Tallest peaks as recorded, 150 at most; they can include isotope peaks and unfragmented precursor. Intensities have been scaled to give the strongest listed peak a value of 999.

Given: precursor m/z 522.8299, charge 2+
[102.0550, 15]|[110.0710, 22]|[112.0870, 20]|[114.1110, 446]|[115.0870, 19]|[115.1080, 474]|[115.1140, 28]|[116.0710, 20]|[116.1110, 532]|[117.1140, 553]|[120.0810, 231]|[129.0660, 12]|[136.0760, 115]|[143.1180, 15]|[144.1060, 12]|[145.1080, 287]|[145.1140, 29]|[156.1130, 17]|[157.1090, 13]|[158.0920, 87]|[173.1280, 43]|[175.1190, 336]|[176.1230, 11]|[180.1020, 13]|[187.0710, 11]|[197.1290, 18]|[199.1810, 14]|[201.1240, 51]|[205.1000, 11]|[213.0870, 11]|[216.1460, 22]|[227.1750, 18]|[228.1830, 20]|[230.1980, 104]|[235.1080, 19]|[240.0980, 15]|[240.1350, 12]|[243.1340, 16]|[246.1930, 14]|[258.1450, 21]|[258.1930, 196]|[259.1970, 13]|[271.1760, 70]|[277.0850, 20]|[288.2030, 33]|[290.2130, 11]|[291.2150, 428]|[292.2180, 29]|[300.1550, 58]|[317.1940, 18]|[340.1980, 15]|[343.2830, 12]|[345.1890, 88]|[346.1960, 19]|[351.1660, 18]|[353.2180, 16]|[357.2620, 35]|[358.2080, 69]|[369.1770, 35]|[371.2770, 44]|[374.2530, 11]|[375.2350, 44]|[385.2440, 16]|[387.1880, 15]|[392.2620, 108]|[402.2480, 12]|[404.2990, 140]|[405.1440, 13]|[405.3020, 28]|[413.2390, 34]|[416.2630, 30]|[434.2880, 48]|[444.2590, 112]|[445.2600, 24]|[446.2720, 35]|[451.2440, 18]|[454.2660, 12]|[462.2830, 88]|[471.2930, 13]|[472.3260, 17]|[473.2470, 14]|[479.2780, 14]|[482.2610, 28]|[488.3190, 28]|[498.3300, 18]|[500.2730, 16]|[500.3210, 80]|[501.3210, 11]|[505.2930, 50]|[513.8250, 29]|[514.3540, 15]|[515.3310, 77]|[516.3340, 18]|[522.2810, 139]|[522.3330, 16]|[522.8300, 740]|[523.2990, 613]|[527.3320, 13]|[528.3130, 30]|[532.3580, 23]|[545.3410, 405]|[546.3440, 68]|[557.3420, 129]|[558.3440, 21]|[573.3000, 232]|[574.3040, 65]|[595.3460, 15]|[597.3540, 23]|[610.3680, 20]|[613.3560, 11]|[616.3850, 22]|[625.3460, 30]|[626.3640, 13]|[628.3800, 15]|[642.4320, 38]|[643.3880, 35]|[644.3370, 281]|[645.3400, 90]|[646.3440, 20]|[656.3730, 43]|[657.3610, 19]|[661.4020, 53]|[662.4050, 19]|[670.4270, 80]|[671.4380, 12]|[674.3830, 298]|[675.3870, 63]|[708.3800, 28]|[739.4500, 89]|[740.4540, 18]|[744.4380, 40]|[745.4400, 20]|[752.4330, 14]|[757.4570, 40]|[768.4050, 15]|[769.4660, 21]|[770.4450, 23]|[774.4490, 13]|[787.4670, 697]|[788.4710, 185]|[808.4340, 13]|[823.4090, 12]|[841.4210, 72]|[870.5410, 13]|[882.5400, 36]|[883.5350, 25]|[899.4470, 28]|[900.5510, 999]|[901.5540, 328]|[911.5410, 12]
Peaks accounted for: 175.1190 y1 | 288.2030 y2 | 375.2350 y3 | 488.3190 y4 | 545.3410 y5 | 674.3830 y6 | 787.4670 y7 | 258.1930 b1 | 371.2770 b2 | 500.3210 b3 | 557.3420 b4 | 670.4270 b5 | 757.4570 b6 | 870.5410 b7 | 157.1090 y1-H2O | 158.0920 y1-NH3 | 271.1760 y2-NH3 | 358.2080 y3-NH3 | 471.2930 y4-NH3 | 527.3320 y5-H2O | 528.3130 y5-NH3 | 656.3730 y6-H2O | 657.3610 y6-NH3 | 770.4450 y7-NH3 | 739.4500 b6-H2O | 230.1980 a1 | 343.2830 a2 | 472.3260 a3 | 642.4320 a5 | 513.8250 p-H2O 2+ | 522.8300 p 2+ | 240.1350 int. GLS-H2O | 258.1450 int. GLS | 300.1550 int. LEG | 387.1880 int. EGLS | 413.2390 int. LEGL | 102.0550 imm(E) | 112.0870 imm(R-NH3) | 145.1080 cleaved tag | 114.1110 tag reporter | 115.1080 tag reporter | 115.1140 tag reporter | 116.1110 tag reporter | 117.1140 tag reporter | 176.1230 y1 M+1 | 259.1970 b1 M+1 | 501.3210 b3 M+1 | 546.3440 y5 M+1 | 558.3440 b4 M+1 | 675.3870 y6 M+1 | 740.4540 b6-H2O M+1 | 788.4710 y7 M+1
Sequence: [+144.1021]-LLEGLSLR
Confidence in the match: 0.99
Modifications: an iTRAQ 4-plex tag on the N-terminus
Precursor neutral mass: 1043.645 Da

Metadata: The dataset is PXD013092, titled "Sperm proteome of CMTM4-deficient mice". The sample was taken from Mus musculus. Sample details: material: sperm; itraq mix: Cmtm4 knockout and wild type. Enzyme: trypsin. Spectrometer: Q Exactive.